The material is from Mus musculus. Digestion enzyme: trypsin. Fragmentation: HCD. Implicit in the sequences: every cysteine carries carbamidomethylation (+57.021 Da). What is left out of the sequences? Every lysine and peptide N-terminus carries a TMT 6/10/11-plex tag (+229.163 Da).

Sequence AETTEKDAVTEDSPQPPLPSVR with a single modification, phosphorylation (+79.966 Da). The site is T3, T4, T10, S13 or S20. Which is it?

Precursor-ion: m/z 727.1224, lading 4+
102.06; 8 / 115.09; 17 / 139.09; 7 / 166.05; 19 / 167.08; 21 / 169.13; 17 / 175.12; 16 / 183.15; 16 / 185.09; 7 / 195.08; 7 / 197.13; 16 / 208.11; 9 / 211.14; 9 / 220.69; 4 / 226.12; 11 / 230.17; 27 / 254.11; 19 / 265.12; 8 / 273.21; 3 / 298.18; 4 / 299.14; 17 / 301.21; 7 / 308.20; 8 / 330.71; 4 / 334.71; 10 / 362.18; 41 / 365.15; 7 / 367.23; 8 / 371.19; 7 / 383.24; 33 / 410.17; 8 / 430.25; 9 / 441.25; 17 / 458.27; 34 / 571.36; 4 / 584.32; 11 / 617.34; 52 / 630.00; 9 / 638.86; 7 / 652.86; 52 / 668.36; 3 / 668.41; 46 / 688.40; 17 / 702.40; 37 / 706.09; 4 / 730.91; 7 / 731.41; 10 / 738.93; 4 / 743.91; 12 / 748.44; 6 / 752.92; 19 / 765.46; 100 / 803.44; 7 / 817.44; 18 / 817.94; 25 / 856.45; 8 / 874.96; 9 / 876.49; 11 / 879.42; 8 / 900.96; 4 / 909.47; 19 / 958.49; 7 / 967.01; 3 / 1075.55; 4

Localized to S13: AETTEKDAVTEDS(ph)PQPPLPSVR. b(10)^2 at 752.92, b(11)^2 at 817.44 and b(12)^2 at 874.96 can be matched with the modification on S13, but not with it on T10. Placement on S13 fits y(4) at 458.27, y(6) at 668.41 and y(7) at 765.46; placement on S20 does not. The signal assigned to b(7)^2 at 617.34, b(8)^2 at 652.86 and b(9)^2 at 702.40 is compatible with S13 and not with T4.

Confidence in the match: near certain
Peak assignments:
ion	m/z
imm(E)	102.06
int PS-H2O	167.08
y(1)	175.12
int PL-CO	183.15
int PS	185.09
int PL	211.14
int PQ	226.12
cleaved tag	230.17
a(1)	273.21
int LPS	298.18
b(1)	301.21
int PPL	308.20
y(6)^2	334.71
y(7)^2	383.24
b(2)	430.25
y(4)-NH3	441.25
y(4)	458.27
y(5)	571.36
b(7)^2	617.34
b(8)^2	652.86
y(6)	668.41
b(9)^2	702.40
b(10)-H2O^2	743.91
y(7)-NH3	748.44
b(10)^2	752.92
y(7)	765.46
b(11)^2	817.44
b(11)^2 iso1	817.94
b(12)^2	874.96
y(8)-NH3	876.49
b(13)-H3PO4^2	909.47